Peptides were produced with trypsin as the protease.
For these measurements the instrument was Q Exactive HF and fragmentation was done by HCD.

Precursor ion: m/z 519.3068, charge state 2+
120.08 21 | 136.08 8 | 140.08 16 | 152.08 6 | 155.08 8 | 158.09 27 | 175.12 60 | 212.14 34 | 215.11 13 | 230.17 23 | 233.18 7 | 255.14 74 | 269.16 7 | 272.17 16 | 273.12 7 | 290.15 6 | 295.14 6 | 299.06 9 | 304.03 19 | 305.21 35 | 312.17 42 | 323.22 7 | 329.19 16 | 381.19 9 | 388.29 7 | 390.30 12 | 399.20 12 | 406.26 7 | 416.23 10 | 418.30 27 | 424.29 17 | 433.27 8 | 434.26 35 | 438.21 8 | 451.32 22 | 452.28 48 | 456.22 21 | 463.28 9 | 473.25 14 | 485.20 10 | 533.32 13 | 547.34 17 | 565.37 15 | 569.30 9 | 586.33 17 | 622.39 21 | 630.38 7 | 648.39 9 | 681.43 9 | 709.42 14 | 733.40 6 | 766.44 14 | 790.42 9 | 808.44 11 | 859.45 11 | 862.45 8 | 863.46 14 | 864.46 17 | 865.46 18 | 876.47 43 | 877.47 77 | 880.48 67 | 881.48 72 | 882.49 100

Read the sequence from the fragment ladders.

With a charge of 2+, the precursor at m/z 519.3068 amounts to 1036.599 Da as a neutral molecule.

Starting from water plus a proton (19.018), the y series reads from the C-terminus:
y1 175.12: +156.10 = R
y2 272.17: +97.05 = P
y3 329.19: +57.02 = G
y4 416.23: +87.04 = S
y5 473.25: +57.02 = G
y6 586.33: +113.08 = L/I
Step from the final y ion to the whole peptide (MH+): 451.28 = F with the terminal +304.21

Reading from the N-terminal end, the b series starts at a proton (1.007):
b1 452.28: +451.27 = F with the terminal +304.21
b2 565.37: +113.09 = L/I
b3 622.39: +57.02 = G
b4 709.42: +87.03 = S
b5 766.44: +57.02 = G
From the end of the b ladder to the whole peptide (MH+, less water): 253.16 = a gap that may be P + R (this step gives no order)

The match is (tmtpro)-FLGSGPR (calculated mass 1036.599 Da). The masses do not tell L from I, so that choice is not read from the ladders.

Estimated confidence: near certain
Marked peaks: y2-NH3 = 255.14, y1 = 175.12, b1 = 452.28, y3-NH3 = 312.17, whole tag = 305.21, y1-NH3 = 158.09, b3 = 622.39, imm(F) = 120.08, y5-NH3 = 456.22, y6 = 586.33, a1 = 424.29, y2 = 272.17, y3 = 329.19, b2 = 565.37, y5 = 473.25, b5 = 766.44, b4 = 709.42, y4-NH3 = 399.20, y4 = 416.23, y6-NH3 = 569.30, a4 = 681.43